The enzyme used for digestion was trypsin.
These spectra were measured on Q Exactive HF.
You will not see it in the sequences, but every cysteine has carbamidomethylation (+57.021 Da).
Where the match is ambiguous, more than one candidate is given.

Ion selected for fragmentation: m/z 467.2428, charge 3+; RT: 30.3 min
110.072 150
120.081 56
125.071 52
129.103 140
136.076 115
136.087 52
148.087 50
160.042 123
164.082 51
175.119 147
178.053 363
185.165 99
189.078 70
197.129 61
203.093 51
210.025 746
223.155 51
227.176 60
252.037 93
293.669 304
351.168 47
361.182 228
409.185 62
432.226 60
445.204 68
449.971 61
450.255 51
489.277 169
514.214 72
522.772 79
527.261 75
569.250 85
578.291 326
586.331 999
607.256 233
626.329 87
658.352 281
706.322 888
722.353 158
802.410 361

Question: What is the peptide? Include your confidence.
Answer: {"AGVQIETDPKADR": "high"}

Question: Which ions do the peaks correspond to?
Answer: 175.119 (y1+), 361.182 (y3+), 489.277 (y4+), 586.331 (y5+), 293.669 (y5++), 802.410 (y7+), 522.772 (y9++), 578.291 (y10-NH3++)

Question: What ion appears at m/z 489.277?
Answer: The m/z 489.277 peak is y4+, meaning the last 4 residues (KADR), charge 1+.